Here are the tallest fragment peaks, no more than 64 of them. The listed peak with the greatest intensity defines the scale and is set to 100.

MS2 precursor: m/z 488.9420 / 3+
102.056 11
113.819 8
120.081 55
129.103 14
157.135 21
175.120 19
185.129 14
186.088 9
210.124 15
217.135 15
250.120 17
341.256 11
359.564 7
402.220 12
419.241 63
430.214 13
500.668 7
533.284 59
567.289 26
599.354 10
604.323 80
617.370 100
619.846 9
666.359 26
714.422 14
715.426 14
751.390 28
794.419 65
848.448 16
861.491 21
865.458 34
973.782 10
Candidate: KLVFEPFANPFR
Conf.: very strong, 99%
Other possibilities: none found
Formula: C72H105N17O16
Theoretical neutral mass: 1463.7925 Da
Precursor mass error: +7.9 ppm
Neutral mass: 1463.804 Da
Interpreted peaks:
102.056 11 E immonium
113.819 8 ?
120.081 55 F immonium
129.103 14 ?
157.135 21 ?
175.120 19 y(1)
185.129 14 ?
186.088 9 int AN
210.124 15 y(3)++
217.135 15 ?
250.120 17 ?
341.256 11 b(3)
359.564 7 ?
402.220 12 y(3)-NH3
419.241 63 y(3)
430.214 13 int PFAN
500.668 7 ?
533.284 59 y(4)
567.289 26 ?
599.354 10 b(5)-H2O
604.323 80 y(5)
617.370 100 b(5)
619.846 9 ?
666.359 26 ?
714.422 14 b(6)
715.426 14 ?
751.390 28 y(6)
794.419 65 ?
848.448 16 y(7)
861.491 21 b(7)
865.458 34 ?
973.782 10 ?

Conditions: Recorded for this sample: material: cells; genotype: wild type; treatment: electron donor: methanol; dose: 20 mM; medium: sulfate basal medium with cobalt and vitamin B12; time: mid-exponential phase. Digestion: trypsin. Recorded with HCD fragmentation (instrument: Orbitrap Exploris 480).